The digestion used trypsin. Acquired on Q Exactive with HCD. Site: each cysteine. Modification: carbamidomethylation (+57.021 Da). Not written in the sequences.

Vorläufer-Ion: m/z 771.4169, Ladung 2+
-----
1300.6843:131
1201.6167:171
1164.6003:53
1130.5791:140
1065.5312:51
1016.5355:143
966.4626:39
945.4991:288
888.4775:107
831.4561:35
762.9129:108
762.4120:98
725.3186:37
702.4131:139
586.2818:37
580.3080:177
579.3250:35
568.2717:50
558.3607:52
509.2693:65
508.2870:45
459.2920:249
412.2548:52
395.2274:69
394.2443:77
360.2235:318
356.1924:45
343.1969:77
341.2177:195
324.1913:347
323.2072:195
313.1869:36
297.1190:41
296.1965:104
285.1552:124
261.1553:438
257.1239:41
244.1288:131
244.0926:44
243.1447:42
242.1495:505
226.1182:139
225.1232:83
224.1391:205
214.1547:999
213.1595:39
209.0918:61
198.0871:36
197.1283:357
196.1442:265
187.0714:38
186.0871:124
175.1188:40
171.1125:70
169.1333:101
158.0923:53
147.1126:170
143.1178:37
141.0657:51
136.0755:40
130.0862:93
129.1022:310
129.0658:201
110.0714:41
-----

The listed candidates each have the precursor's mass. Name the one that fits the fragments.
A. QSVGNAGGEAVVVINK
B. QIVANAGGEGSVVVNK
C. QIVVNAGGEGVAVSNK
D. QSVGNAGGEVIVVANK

It is B, QIVANAGGEGSVVVNK. Number of matched b and y ions: 2 for A, 16 for B, 6 for C and 2 for D.

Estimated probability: 99%
Marked peaks: 129.0658 internal AG | 129.1022 y(1)-H2O | 130.0862 y(1)-NH3 | 143.1178 internal VA-CO | 147.1126 y(1) | 158.0923 internal AN-CO | 171.1125 internal VA | 186.0871 internal AN | 187.0714 internal GE | 213.1595 internal IV | 214.1547 a(2) | 224.1391 b(2)-H2O | 225.1232 b(2)-NH3 | 242.1495 b(2) | 243.1447 y(2)-H2O | 244.0926 internal GGE | 244.1288 y(2)-NH3 | 257.1239 internal ANA | 261.1553 y(2) | 285.1552 internal VAN | 313.1869 internal VVN | 323.2072 b(3)-H2O | 324.1913 b(3)-NH3 | 341.2177 b(3) | 343.1969 y(3)-NH3 | 356.1924 internal VANA | 360.2235 y(3) | 394.2443 b(4)-H2O | 395.2274 b(4)-NH3 | 412.2548 b(4) | 459.2920 y(4) | 508.2870 b(5)-H2O | 509.2693 b(5)-NH3 | 558.3607 y(5) | 579.3250 b(6)-H2O | 580.3080 b(6)-NH3 | 702.4131 y(7) | 762.4120 precursor-H2O 2+ | 762.9129 precursor-H2O 2+ iso1 | 831.4561 y(8) | 888.4775 y(9) | 945.4991 y(10) | 966.4626 b(11)-H2O | 1016.5355 y(11) | 1065.5312 b(12)-H2O | 1130.5791 y(12) | 1164.6003 b(13)-H2O | 1201.6167 y(13) | 1300.6843 y(14)